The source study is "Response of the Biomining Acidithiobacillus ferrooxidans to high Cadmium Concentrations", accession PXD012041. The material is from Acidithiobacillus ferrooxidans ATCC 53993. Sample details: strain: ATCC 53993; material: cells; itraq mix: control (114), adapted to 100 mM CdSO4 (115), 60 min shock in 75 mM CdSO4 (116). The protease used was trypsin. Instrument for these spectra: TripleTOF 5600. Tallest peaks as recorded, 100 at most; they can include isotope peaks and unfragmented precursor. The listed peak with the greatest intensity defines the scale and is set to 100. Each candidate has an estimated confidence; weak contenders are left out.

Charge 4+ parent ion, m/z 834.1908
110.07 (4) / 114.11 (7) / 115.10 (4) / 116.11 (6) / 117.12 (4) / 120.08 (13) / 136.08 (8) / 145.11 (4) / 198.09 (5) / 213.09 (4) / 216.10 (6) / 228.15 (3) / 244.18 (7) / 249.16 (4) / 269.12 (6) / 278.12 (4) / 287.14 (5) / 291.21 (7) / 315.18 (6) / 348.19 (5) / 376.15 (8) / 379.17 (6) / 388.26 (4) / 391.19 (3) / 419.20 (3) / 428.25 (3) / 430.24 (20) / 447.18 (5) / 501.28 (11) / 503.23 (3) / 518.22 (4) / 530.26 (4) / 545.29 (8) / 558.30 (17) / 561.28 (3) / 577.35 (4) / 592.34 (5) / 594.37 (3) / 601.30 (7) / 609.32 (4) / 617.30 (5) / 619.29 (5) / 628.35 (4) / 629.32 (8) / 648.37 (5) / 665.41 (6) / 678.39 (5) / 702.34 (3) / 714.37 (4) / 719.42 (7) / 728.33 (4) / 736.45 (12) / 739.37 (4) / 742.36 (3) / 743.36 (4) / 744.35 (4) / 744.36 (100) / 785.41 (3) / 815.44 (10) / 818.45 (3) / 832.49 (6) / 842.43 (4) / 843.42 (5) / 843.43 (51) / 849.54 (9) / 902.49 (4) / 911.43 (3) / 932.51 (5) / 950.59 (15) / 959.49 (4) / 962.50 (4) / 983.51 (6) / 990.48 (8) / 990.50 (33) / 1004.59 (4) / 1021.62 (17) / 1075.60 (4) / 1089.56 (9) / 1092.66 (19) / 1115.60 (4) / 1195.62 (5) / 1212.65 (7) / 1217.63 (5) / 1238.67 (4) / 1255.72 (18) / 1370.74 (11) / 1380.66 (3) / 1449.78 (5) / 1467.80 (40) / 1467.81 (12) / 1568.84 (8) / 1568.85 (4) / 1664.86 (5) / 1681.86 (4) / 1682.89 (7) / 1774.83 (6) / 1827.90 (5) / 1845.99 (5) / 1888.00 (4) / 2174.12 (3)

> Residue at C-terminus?
It is lysine (K).

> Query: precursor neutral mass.
3332.734 Da, the result of (m/z minus 1.00728) times 4.

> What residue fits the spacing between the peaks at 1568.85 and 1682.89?
It works out to 114.04, which fits asparagine (N) (residue mass 114.04).

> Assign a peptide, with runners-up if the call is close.
(+144.10)-VADAGADVFVAGSAIYNTPDYAATIAAFRK(+144.10)
Estimated probability: 0.99

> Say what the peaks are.
114.11 = reporter ion, 115.10 = reporter ion, 116.11 = reporter ion, 117.12 = reporter ion, 120.08 = immonium F, 136.08 = immonium Y, 216.10 = int(NT), 244.18 = b1, 291.21 = y1, 348.19 = int(AIY), 376.15 = int(PDY), 430.24 = b3, 501.28 = b4, 518.22 = int(PDYAA), 558.30 = b5, 577.35 = y3-NH3, 629.32 = b6, 665.41 = y4, 719.42 = y5-NH3, 736.45 = y5, 744.36 = b7, 843.43 = b8, 849.54 = y6, 950.59 = y7, 962.50 = a9, 990.50 = b9, 1004.59 = y8-NH3, 1021.62 = y8, 1089.56 = b10, 1092.66 = y9, 1217.63 = b12, 1238.67 = y10-NH3, 1255.72 = y10, 1370.74 = y11, 1449.78 = y12-H2O, 1467.81 = y12, 1568.85 = y13, 1664.86 = y14-H2O, 1682.89 = y14, 1845.99 = y15, 2174.12 = y19